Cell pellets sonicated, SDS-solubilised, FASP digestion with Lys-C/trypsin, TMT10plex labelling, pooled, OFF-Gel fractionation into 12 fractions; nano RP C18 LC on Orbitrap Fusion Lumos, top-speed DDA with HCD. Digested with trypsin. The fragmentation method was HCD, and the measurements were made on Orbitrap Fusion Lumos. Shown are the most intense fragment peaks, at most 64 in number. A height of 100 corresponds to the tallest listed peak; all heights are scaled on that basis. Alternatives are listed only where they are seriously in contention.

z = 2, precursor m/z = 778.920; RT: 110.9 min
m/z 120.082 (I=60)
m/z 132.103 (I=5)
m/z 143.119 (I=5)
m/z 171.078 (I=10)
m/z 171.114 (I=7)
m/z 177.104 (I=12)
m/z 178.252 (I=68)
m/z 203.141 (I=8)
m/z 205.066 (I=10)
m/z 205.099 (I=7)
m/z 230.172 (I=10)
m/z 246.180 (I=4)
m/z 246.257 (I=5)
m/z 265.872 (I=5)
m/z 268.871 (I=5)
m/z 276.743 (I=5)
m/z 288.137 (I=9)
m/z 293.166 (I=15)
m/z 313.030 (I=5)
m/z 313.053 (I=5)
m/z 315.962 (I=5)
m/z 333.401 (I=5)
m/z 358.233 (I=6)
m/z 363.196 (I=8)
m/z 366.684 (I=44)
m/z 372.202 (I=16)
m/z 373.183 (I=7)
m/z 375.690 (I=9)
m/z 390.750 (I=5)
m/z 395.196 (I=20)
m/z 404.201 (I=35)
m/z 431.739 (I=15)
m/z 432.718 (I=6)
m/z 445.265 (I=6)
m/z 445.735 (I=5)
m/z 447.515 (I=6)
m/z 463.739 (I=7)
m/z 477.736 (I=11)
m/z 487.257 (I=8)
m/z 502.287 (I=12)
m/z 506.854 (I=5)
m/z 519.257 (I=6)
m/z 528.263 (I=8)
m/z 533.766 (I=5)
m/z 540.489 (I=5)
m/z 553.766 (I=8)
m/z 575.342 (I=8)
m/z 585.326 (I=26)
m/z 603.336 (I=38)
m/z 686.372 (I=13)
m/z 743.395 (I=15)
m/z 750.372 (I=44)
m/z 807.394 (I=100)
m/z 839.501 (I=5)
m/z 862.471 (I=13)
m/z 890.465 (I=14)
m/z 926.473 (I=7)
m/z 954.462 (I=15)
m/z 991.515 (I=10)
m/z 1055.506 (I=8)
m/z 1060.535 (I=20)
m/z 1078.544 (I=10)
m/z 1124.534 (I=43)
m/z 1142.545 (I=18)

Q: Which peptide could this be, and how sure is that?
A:
1. [+229.1629]-GASGTM[+15.9949]GFTSIVAL (99%)

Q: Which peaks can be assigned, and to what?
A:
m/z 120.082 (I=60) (Imm-F)
m/z 132.103 (I=5) (y1)
m/z 143.119 (I=5) (VA-CO internal)
m/z 171.078 (I=10) (?)
m/z 171.114 (I=7) (VA internal)
m/z 177.104 (I=12) (GF-CO internal)
m/z 178.252 (I=68) (?)
m/z 203.141 (I=8) (y2)
m/z 205.066 (I=10) (M[+15.9949]G internal)
m/z 205.099 (I=7) (GF internal)
m/z 230.172 (I=10) (intact tag)
m/z 246.180 (I=4) (?)
m/z 246.257 (I=5) (?)
m/z 265.872 (I=5) (?)
m/z 268.871 (I=5) (?)
m/z 276.743 (I=5) (?)
m/z 288.137 (I=9) (?)
m/z 293.166 (I=15) (?)
m/z 313.030 (I=5) (?)
m/z 313.053 (I=5) (?)
m/z 315.962 (I=5) (?)
m/z 333.401 (I=5) (?)
m/z 358.233 (I=6) (b2)
m/z 363.196 (I=8) (?)
m/z 366.684 (I=44) (?)
m/z 372.202 (I=16) (?)
m/z 373.183 (I=7) (?)
m/z 375.690 (I=9) (?)
m/z 390.750 (I=5) (?)
m/z 395.196 (I=20) (?)
m/z 404.201 (I=35) (?)
m/z 431.739 (I=15) (?)
m/z 432.718 (I=6) (?)
m/z 445.265 (I=6) (b3)
m/z 445.735 (I=5) (?)
m/z 447.515 (I=6) (?)
m/z 463.739 (I=7) (?)
m/z 477.736 (I=11) (?)
m/z 487.257 (I=8) (?)
m/z 502.287 (I=12) (b4)
m/z 506.854 (I=5) (?)
m/z 519.257 (I=6) (?)
m/z 528.263 (I=8) (?)
m/z 533.766 (I=5) (?)
m/z 540.489 (I=5) (?)
m/z 553.766 (I=8) (?)
m/z 575.342 (I=8) (a5)
m/z 585.326 (I=26) (b5-H2O)
m/z 603.336 (I=38) (b5)
m/z 686.372 (I=13) (b6-CH4SO)
m/z 743.395 (I=15) (b7-CH4SO)
m/z 750.372 (I=44) (b6)
m/z 807.394 (I=100) (b7)
m/z 839.501 (I=5) (?)
m/z 862.471 (I=13) (?)
m/z 890.465 (I=14) (b8-CH4SO)
m/z 926.473 (I=7) (a8)
m/z 954.462 (I=15) (b8)
m/z 991.515 (I=10) (b9-CH4SO)
m/z 1055.506 (I=8) (b9)
m/z 1060.535 (I=20) (?)
m/z 1078.544 (I=10) (b10-CH4SO)
m/z 1124.534 (I=43) (b10-H2O)
m/z 1142.545 (I=18) (b10)

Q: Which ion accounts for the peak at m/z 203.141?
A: Ion y2 is the peak at m/z 203.141: the last 2 residues (AL), charge 1+.

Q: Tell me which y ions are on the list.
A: y1 and y2.